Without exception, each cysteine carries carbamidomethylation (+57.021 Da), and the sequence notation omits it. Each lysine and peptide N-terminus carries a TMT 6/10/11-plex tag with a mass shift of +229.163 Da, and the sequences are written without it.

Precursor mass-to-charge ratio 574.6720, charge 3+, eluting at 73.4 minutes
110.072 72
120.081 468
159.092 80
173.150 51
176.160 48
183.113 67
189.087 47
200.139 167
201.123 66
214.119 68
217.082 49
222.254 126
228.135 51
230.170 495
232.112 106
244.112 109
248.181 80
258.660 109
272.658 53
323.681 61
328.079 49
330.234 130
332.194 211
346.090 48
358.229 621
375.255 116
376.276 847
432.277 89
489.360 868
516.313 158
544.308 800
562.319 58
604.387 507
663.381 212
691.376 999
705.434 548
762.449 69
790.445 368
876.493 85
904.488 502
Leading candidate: QWFVNITDIK - 0.99
PTMs: only the fixed ones | Formula: C76[13C]8H130N16[15N]2O20 | Monoisotopic mass: 1720.9918 Da | Protein's organism: Mus musculus | Precursor neutral mass: 1720.994 Da
Annotation:
ion	m/z
immonium F	120.081
immonium W	159.092
int. TD-CO	189.087
int. NI-CO	200.139
int. VN	214.119
int. TD	217.082
int. NI	228.135
tag ion	230.170
a1	330.234
b1	358.229
y1	376.276
y2	489.360
y7^2+	516.313
b2	544.308
y3	604.387
a3	663.381
b3	691.376
y4	705.434
a4	762.449
b4	790.445
a5	876.493
b5	904.488

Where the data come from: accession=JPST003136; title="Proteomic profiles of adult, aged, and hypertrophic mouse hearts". This one is from Mus musculus. The sample: strain: C57BL/6J; material: heart left ventricle. Proteins were proteolysed with trypsin. The spectra come from Q Exactive, and fragmentation was by HCD.